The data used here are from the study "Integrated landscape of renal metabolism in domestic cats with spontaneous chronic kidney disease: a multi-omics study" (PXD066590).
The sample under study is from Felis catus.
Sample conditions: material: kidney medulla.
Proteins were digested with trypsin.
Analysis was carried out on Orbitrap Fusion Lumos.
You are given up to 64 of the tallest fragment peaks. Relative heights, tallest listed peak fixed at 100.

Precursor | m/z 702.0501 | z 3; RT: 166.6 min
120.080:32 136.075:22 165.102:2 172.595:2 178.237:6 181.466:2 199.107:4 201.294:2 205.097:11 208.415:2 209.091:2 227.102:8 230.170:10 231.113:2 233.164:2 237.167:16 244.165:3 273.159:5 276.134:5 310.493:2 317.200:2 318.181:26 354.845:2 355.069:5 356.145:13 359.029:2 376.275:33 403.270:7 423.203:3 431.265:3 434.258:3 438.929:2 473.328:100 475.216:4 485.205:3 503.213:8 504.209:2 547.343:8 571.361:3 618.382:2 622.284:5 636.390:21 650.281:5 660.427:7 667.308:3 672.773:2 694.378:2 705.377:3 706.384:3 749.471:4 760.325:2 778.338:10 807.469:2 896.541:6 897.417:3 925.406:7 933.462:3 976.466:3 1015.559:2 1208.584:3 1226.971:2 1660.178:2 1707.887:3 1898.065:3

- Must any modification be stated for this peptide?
  Yes - a TMT 6/10/11-plex tag on K15.

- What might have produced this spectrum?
  FGLIPEEFFQFLYPK(+229.16)
Chance of being right: 99%

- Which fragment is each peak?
  120.080: immonium F | 136.075: immonium Y | 199.107: PE-CO internal | 205.097: b2 | 209.091: PE-H2O internal | 227.102: PE internal | 230.170: tag ion | 237.167: y2++ | 276.134: FQ internal | 318.181: b3 | 356.145: PEE internal | 376.275: y1 | 403.270: a4 | 423.203: FFQ internal | 431.265: b4 | 473.328: y2 | 503.213: PEEF internal | 618.382: y3-H2O | 636.390: y3 | 650.281: PEEFF internal | 749.471: y4 | 778.338: PEEFFQ internal | 896.541: y5 | 933.462: b8

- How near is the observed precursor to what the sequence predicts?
  Theoretical m/z 702.0501; mass error 0.0 ppm.

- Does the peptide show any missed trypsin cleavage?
  Count: 0.

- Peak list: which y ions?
  y1, y2, y3, y4 and y5.

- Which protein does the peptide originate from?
  ATP synthase subunit b (ATP5PB, A0ABI7Z181), residues 86 to 100.